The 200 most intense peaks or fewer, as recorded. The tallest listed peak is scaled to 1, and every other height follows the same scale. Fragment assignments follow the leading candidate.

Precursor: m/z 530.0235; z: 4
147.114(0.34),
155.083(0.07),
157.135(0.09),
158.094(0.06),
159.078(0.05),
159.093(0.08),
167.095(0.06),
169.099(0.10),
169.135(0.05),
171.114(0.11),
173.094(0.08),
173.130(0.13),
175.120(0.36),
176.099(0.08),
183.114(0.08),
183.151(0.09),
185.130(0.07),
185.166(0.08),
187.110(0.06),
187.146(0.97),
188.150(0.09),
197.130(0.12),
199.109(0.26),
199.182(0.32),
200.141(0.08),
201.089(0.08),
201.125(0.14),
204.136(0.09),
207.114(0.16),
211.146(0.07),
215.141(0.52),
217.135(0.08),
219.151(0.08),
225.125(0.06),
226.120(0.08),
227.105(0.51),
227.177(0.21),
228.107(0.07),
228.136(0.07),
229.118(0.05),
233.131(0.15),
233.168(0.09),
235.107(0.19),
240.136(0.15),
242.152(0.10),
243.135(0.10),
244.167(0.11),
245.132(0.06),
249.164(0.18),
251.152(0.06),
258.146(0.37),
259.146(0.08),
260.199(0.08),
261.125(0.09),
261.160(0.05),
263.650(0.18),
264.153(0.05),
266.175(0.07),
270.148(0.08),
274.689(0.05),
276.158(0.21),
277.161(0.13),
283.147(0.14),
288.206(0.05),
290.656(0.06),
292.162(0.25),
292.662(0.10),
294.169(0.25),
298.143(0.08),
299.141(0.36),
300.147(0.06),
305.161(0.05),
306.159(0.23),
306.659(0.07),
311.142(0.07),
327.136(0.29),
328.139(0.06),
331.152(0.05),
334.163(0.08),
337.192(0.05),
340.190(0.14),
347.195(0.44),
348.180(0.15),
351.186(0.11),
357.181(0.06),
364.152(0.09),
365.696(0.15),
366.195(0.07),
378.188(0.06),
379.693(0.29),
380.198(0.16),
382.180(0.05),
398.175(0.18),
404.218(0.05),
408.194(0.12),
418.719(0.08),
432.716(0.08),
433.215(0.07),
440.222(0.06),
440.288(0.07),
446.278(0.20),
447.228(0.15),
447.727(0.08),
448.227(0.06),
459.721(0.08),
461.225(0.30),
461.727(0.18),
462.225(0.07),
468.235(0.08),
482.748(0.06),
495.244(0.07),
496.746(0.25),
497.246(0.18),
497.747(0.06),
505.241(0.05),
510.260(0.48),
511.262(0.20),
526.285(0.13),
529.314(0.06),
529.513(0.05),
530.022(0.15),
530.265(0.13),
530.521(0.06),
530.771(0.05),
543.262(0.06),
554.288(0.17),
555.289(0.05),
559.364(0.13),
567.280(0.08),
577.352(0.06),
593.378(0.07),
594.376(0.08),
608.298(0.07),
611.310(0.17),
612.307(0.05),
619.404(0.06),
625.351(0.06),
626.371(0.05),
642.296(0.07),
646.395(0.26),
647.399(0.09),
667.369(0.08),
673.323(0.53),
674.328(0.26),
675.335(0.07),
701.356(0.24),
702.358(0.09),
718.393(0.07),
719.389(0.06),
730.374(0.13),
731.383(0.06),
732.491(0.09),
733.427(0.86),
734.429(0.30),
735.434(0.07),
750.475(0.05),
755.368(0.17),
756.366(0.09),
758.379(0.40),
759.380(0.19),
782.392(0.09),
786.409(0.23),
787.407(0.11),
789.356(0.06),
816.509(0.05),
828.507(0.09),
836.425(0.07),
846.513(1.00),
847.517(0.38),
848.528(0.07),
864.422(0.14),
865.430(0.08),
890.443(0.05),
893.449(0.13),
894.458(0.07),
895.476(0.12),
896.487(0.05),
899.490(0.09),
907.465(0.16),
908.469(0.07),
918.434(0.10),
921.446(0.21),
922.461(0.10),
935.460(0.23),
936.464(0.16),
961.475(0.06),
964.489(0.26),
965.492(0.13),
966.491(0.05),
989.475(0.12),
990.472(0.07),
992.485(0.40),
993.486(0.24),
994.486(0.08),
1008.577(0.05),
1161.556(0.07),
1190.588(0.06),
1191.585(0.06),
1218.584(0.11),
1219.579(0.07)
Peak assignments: 147.114 = y1, 167.095 = b2-H2O^2, 176.099 = b2^2, 258.146 = y2-H2O, 276.158 = y2, 298.143 = int(APE), 306.159 = b4^2, 306.659 = b4^2 iso1, 334.163 = b2-NH3, 340.190 = int(PEL), 347.195 = y3, 364.152 = int(YAE), 379.693 = b5^2, 380.198 = b5^2 iso1, 382.180 = int(FYA), 398.175 = int(YYA), 408.194 = int(PYF), 440.222 = int(LYY), 461.225 = b6^2, 461.727 = b6^2 iso1, 462.225 = b6^2 iso2, 496.746 = b7^2, 497.246 = b7^2 iso1, 497.747 = b7^2 iso2, 510.260 = y4, 511.262 = int(LYYA), 530.022 = p^4, 611.310 = b4, 612.307 = b4 iso1, 642.296 = int(PYFYA), 673.323 = y5, 674.328 = y5 iso1, 675.335 = y5 iso2, 758.379 = b5, 759.380 = b5 iso1, 786.409 = y6, 787.407 = y6 iso1, 893.449 = a6, 894.458 = a6 iso1, 899.490 = y7, 921.446 = b6, 964.489 = a7, 965.492 = a7 iso1, 966.491 = a7 iso2, 992.485 = b7, 993.486 = b7 iso1, 994.486 = b7 iso2, 1190.588 = a9, 1191.585 = a9 iso1, 1218.584 = b9, 1219.579 = b9 iso1
Leading candidate: [Carbamidomethyl]-RHPYFYAPELLYYAEK, probability 0.55 / RH[Carbamidomethyl]PYFYAPELLYYAEK, probability 0.15
Same sequence; the site is what is uncertain.
Neutral mass: 2116.065 Da

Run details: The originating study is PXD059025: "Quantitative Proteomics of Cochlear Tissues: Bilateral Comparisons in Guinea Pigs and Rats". The study covers Rattus norvegicus and Cavia porcellus. The sample: run type: fraction series; material: cochlea (whole tissue); health: healthy; extract: SDS-PAGE in-gel trypsin digest; fraction: gel slice 4. The digest was prepared with trypsin. Instrument and fragmentation method: Q Exactive, HCD.